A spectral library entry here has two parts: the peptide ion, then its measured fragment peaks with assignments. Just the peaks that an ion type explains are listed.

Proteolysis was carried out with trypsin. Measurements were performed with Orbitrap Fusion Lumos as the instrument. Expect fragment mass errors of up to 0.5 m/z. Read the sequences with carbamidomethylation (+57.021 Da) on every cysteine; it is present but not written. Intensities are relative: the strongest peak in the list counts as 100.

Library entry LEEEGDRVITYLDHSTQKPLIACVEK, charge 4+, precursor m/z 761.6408
110.13	49	H immonium
129.14	40	y1-H2O
136.13	25	Y immonium
147.20	20	y1
215.18	100	a2
225.09	13	b2-H2O
243.17	55	b2
276.10	23	y2
375.15	12	y3
529.47	11	y9++
535.32	21	y4
606.25	36	y5
653.27	13	b11++
719.28	31	y6
720.35	14	y6 iso1
756.16	24	y13++
832.40	15	y7
929.49	60	y8
930.50	40	y8 iso1
Estimated probability: 99%

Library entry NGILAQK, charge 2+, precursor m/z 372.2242
129.11	40	y1-H2O
144.17	24	a2
147.13	27	y1
155.08	7	b2-NH3
172.13	44	b2
258.19	51	y2-NH3
275.16	32	y2
285.16	31	b3
346.19	48	y3
363.23	16	p-H2O++
459.32	100	y4
469.20	8	b5
572.39	7	y5
Estimated probability: 99%

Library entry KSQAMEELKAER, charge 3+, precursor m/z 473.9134
101.18	8	a1
104.03	14	M immonium
158.07	8	y1-NH3
175.17	63	y1
198.10	13	b2-H2O
216.12	69	b2
252.17	24	y4++
287.09	33	y2-NH3
304.20	10	y2
308.93	33	y5++
364.15	12	y6-H2O++
375.15	82	y3
415.32	16	b4
437.82	18	y7++
503.29	100	y4
538.72	26	y9++
546.32	19	b5
547.26	7	b5 iso1
599.41	13	y5-NH3
602.97	12	y10++
616.33	55	y5
646.45	50	y11++
675.21	24	b6
745.35	38	y6
746.32	9	y6 iso1
804.36	24	b7
874.43	57	y7
875.46	10	y7 iso1
1005.47	8	y8
Estimated probability: 99%